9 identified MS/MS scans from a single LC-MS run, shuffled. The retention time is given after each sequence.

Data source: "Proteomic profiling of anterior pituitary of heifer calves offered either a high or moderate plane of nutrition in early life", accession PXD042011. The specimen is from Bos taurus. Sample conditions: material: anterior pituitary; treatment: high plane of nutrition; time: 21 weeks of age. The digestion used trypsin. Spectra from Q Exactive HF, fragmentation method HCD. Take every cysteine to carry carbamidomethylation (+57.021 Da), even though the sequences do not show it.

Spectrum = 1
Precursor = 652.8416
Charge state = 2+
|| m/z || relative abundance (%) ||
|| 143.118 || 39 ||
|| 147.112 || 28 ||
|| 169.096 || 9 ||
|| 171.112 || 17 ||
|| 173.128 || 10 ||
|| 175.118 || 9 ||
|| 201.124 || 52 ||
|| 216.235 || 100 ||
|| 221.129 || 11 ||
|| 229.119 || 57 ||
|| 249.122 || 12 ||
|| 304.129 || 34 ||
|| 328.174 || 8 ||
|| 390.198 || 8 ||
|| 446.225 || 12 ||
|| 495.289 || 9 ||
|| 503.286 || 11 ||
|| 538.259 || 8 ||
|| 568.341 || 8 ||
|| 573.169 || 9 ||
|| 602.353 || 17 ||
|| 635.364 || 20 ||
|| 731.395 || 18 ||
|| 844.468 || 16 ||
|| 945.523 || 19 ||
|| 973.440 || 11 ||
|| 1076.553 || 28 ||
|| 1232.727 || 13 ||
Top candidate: VEMTLEVLNEK
Chance of being right: 99%
Marked peaks:
229.12 → b2
201.12 → a2
1076.55 → y9
147.11 → y1
945.52 → y8
731.40 → y6
602.35 → y5
844.47 → y7
503.29 → y4
390.20 → y3
tR = 61.4 min

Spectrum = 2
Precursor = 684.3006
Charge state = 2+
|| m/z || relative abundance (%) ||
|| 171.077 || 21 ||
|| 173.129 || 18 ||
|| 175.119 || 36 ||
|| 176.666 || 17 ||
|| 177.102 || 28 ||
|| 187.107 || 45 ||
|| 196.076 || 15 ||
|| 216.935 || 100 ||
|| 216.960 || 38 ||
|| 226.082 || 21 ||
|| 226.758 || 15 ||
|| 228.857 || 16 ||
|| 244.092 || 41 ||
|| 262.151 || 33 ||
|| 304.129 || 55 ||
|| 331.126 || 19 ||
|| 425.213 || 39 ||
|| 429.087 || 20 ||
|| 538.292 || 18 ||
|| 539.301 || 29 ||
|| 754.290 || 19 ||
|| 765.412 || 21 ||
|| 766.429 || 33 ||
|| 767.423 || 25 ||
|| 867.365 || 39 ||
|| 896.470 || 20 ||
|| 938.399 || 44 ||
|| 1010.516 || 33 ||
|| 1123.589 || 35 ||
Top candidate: ASGDVAIDMMDSR
Chance of being right: 99%
Marked peaks:
938.40 → y8
867.37 → y7
175.12 → y1
262.15 → y2
331.13 → b4
754.29 → y6
tR = 48.2 min

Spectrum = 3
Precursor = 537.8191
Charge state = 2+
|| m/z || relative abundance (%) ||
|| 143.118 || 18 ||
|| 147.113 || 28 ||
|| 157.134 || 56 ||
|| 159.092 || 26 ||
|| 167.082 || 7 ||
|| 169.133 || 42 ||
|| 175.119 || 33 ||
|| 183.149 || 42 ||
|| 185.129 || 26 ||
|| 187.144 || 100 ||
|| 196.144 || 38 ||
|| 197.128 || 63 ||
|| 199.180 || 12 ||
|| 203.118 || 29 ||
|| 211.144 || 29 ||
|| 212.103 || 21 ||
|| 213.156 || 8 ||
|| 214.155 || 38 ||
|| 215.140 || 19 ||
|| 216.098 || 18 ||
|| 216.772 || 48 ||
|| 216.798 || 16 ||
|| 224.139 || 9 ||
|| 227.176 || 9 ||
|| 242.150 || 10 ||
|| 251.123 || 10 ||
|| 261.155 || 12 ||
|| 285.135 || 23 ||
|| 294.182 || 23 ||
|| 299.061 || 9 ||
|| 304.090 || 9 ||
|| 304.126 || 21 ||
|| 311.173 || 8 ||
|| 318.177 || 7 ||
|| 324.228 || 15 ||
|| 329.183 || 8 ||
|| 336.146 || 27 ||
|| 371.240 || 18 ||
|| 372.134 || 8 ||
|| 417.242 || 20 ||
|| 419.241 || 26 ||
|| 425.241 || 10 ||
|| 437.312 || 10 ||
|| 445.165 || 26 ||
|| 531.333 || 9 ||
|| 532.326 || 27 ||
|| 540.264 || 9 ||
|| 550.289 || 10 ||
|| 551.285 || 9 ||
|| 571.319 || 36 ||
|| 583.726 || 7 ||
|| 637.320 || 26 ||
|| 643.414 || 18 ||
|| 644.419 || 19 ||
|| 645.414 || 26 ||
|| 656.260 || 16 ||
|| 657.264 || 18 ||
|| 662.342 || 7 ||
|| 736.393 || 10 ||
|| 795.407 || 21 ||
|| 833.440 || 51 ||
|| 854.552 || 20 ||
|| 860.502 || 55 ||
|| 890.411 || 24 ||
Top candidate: TISQIIPFR
Chance of being right: 99%
Marked peaks:
187.14 → a2
197.13 → b2-H2O
860.50 → y7
175.12 → y1
532.33 → y4
645.41 → y5
419.24 → y3
215.14 → b2
324.23 → internal IIP
311.17 → internal ISQ-H2O
329.18 → internal ISQ
tR = 67.2 min

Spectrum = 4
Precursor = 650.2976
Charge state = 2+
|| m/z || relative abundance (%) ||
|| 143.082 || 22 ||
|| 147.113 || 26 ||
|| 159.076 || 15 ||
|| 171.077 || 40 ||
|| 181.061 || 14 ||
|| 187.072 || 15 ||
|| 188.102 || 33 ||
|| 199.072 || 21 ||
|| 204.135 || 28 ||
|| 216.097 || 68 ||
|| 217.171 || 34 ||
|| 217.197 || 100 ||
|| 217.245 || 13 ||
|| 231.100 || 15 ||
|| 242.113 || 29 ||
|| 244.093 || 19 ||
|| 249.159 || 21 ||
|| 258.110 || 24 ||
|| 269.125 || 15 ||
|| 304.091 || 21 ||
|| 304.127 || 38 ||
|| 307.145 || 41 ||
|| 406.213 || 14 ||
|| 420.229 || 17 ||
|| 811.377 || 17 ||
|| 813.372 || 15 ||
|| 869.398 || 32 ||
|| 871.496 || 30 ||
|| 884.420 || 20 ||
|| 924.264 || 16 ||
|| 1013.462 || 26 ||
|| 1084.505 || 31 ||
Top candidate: NTAEATEYICK
Chance of being right: 99%
Marked peaks:
216.10 → b2
307.15 → y2
188.10 → a2
1084.51 → y9
1013.46 → y8
147.11 → y1
199.07 → b2-NH3
884.42 → y7
420.23 → y3
813.37 → y6
269.13 → b3-H2O
tR = 25.0 min

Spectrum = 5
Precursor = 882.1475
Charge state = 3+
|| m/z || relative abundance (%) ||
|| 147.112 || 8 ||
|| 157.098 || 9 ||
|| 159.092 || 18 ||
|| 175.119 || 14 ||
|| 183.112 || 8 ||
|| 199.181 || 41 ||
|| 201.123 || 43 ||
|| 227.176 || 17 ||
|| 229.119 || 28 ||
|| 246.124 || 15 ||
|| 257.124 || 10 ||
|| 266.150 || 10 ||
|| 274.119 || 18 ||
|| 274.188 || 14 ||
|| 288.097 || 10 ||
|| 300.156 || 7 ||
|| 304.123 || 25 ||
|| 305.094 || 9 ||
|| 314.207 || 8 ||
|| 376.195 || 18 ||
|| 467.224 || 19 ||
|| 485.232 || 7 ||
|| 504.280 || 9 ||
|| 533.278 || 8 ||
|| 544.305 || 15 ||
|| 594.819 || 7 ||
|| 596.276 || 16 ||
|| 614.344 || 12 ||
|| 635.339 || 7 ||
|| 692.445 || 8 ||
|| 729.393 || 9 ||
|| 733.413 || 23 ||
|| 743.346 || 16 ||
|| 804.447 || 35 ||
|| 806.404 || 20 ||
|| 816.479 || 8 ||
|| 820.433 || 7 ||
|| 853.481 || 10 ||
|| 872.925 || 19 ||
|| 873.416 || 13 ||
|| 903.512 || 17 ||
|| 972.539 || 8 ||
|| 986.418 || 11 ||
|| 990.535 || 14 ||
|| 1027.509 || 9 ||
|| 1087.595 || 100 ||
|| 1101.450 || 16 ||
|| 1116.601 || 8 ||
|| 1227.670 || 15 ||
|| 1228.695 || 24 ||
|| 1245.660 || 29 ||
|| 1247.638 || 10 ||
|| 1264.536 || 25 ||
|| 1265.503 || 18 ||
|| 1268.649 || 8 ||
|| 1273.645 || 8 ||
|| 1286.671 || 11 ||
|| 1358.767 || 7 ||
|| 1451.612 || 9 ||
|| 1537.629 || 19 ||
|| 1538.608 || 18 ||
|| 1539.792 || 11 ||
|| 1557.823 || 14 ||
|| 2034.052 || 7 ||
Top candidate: EVANAVVHPLGQALGTPSVAGSESLLK
Chance of being right: 99%
Marked peaks:
1087.60 → b11
201.12 → a2
804.45 → y8
1245.66 → y13
229.12 → b2
733.41 → y7
467.22 → b5-H2O
903.51 → y9
1227.67 → y13-H2O
544.31 → b11^2
1557.82 → b16
990.54 → y10
614.34 → y13-H2O^2
1286.67 → b13
257.12 → internal ANA
972.54 → y10-H2O
1268.65 → b13-H2O
147.11 → y1
300.16 → b3
594.82 → y12^2
820.43 → b8
635.34 → b13-NH3^2
1358.77 → y14
485.23 → b5
Probable co-eluting peptide: LISWYDNEFGYSNR [z=2] - y1 175.12, b2 227.18, b3 314.21, y3 376.20, y5 596.28, y6 743.35, y12 1537.63
tR = 73.0 min

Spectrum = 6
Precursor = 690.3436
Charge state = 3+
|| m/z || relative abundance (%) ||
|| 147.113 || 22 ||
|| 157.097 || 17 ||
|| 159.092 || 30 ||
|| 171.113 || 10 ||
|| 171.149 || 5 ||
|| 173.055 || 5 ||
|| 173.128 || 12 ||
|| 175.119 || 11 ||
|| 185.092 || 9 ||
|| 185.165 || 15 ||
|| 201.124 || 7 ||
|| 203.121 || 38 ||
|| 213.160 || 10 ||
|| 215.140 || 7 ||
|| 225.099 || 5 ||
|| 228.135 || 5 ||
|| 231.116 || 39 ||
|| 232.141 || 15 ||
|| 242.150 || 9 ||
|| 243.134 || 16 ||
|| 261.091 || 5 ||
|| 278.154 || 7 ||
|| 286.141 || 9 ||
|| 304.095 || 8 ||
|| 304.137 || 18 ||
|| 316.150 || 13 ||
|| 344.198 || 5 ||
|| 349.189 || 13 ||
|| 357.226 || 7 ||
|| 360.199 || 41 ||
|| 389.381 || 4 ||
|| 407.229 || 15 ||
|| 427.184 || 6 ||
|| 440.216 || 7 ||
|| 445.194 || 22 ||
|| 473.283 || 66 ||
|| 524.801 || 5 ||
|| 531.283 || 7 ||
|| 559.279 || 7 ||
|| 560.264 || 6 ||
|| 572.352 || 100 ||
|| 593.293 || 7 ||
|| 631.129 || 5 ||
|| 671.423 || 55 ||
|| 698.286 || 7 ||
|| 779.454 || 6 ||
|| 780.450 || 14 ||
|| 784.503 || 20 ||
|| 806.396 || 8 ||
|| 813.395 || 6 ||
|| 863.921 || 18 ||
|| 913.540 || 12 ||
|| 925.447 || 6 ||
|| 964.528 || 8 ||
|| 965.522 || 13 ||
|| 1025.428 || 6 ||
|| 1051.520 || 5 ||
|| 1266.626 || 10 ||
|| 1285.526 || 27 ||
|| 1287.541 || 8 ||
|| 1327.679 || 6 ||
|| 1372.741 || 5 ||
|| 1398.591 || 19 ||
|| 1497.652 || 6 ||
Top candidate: GTWESHPETMELVVLQGR
Chance of being right: 99%
Marked peaks:
572.35 → y5
473.28 → y4
671.42 → y6
360.20 → y3
159.09 → imm(W)
1285.53 → b11
784.50 → y7
1398.59 → b12
243.13 → internal EL
232.14 → y2
185.17 → internal LV-CO
913.54 → y8
175.12 → y1
213.16 → internal LV
242.15 → internal LQ
698.29 → b6
215.14 → internal EL-CO
1025.43 → b9
1497.65 → b13
225.10 → internal SH
261.09 → internal ME
Probable co-eluting peptide: IGDEGQGFLIAMK [z=2] - y1 147.11, b2 171.11, y2 278.15, b3 286.14, y3 349.19, y7 779.45, y9 964.53
tR = 67.8 min

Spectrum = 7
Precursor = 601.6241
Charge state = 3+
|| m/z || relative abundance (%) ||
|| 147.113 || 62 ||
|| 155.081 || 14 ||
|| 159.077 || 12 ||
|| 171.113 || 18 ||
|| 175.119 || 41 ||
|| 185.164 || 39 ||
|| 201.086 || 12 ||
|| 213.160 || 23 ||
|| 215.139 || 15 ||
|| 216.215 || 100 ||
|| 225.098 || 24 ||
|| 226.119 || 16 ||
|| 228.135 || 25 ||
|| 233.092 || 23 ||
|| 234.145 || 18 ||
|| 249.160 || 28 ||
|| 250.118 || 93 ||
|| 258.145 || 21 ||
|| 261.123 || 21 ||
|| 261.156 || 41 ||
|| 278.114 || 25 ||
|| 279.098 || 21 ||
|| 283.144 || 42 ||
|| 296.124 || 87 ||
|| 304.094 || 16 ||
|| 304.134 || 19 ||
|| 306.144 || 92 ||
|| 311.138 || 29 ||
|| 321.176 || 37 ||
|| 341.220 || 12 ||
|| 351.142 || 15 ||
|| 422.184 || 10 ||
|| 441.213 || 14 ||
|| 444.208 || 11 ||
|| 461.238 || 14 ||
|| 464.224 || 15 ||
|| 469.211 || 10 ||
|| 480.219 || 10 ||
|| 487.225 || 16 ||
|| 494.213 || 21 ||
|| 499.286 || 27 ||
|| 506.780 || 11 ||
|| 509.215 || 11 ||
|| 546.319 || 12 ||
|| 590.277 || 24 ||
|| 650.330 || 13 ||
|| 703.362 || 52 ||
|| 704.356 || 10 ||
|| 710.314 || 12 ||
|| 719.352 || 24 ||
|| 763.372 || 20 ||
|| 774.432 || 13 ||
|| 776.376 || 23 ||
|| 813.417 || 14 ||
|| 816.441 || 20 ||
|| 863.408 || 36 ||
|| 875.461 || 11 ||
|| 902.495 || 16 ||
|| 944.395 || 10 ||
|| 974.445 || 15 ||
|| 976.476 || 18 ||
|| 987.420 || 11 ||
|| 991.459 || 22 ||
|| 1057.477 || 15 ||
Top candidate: NYGKEEEHILEAENK
Chance of being right: 99%
Marked peaks:
250.12 → a2
147.11 → y1
703.36 → y6
261.16 → y2
278.11 → b2
590.28 → y5
494.21 → b8^2
816.44 → y7
763.37 → y13^2
461.24 → y4
444.21 → y4-NH3
987.42 → b8
tR = 22.7 min

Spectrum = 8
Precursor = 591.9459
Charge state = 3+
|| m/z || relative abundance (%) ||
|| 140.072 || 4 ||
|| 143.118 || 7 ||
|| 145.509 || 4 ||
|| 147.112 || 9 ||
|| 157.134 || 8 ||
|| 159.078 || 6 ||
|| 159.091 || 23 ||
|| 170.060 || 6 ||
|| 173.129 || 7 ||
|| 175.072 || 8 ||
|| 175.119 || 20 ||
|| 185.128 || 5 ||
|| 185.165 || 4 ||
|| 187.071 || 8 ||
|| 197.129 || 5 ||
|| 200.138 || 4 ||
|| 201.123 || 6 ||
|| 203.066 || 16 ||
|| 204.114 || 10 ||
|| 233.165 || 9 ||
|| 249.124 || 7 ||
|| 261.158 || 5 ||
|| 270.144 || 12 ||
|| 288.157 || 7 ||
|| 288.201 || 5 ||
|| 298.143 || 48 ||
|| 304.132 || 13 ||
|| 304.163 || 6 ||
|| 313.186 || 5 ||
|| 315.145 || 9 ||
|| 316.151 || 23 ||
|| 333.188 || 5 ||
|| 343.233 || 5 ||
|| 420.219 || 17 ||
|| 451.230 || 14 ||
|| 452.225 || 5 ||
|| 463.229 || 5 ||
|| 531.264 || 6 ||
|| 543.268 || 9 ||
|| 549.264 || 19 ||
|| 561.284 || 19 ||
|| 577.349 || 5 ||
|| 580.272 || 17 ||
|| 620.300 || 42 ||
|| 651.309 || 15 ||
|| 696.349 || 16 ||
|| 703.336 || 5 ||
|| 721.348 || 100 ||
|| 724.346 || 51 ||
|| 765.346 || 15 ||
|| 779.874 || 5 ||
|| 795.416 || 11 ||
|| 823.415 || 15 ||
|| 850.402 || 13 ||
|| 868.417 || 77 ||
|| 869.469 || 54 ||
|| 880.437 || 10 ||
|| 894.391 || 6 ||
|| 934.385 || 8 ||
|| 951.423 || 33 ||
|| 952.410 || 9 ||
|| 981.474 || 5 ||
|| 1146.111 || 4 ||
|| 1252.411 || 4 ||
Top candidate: RMVSSYVGENAEFER
Chance of being right: 99%
Marked peaks:
724.35 → b6
951.42 → y8
175.12 → y1
561.28 → b5
580.27 → y4
696.35 → a6
823.42 → b7
651.31 → y5
765.35 → y6
451.23 → y3
795.42 → a7
880.44 → b8
543.27 → b5-H2O
934.39 → y8-NH3
894.39 → y7
304.16 → y2
Probable co-eluting peptide: DSLFTAESGTR [z=2] - b2 203.07, b3 316.15, y3 333.19, y4 420.22, y5 549.26, y6 620.30, y7 721.35, y8 868.42
tR = 35.7 min

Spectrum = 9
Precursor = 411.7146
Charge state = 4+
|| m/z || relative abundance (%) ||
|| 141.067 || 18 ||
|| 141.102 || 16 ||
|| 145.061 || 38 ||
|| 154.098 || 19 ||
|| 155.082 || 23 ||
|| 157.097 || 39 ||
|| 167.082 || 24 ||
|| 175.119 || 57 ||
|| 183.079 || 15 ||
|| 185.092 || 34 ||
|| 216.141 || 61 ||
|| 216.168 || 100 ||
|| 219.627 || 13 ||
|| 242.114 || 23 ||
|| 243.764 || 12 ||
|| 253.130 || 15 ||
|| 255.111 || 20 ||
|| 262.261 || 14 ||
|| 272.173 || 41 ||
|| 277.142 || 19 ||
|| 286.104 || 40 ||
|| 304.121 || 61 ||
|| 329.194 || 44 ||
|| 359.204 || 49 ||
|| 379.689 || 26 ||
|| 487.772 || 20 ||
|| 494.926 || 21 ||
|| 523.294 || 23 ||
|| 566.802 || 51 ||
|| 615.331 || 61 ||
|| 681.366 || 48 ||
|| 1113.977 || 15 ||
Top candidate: GSQAAPSAHRPGPAPSR
Chance of being right: 99%
Marked peaks:
615.33 → y12^2
175.12 → y1
566.80 → y11^2
359.20 → y3
681.37 → y7
145.06 → b2
523.29 → y10^2
487.77 → y9^2
255.11 → b3-H2O
tR = 12.4 min